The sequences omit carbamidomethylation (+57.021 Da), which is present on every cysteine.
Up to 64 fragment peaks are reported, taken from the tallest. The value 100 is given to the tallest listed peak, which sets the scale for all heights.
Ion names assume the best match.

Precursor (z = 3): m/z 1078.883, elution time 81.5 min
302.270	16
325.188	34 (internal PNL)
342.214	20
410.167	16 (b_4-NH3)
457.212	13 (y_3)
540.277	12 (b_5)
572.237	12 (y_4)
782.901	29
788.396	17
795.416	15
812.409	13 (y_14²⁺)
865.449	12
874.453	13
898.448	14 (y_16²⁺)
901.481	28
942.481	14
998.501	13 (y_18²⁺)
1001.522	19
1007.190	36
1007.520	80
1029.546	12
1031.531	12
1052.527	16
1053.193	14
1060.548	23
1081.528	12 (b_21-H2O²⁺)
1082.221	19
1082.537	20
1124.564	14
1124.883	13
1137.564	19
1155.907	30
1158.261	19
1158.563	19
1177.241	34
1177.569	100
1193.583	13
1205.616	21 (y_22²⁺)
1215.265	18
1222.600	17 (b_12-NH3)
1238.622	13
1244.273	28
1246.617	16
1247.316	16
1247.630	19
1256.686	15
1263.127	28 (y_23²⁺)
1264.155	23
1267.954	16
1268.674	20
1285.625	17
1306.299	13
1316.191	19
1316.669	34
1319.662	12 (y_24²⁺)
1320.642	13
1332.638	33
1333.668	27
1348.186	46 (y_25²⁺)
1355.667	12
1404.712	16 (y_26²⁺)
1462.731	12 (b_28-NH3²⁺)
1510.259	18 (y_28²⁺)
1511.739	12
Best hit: TNPNLGLDTEALSLATPSRNNITGLVDYM[Oxidation]K
Confidence in the match: good
Could also be: none in contention
PTMs: oxidation on M29
Explained intensity: 23%
Bonds covered: 11 of 29
Source protein: Photosystem II extrinsic protein V (psbV, D1J771)
Location: 72-101
Precursor neutral mass: 3233.627 Da
Residues the ladder does not order: T1-N2, P3-N4, T9-L12, S13-L14, A15-T16, P17-V26, Y28-K30

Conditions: The sample is from Ectocarpus siliculosus. Protease used: trypsin. The mass spectrometer used was Q Exactive HF-X, with HCD as the fragmentation method.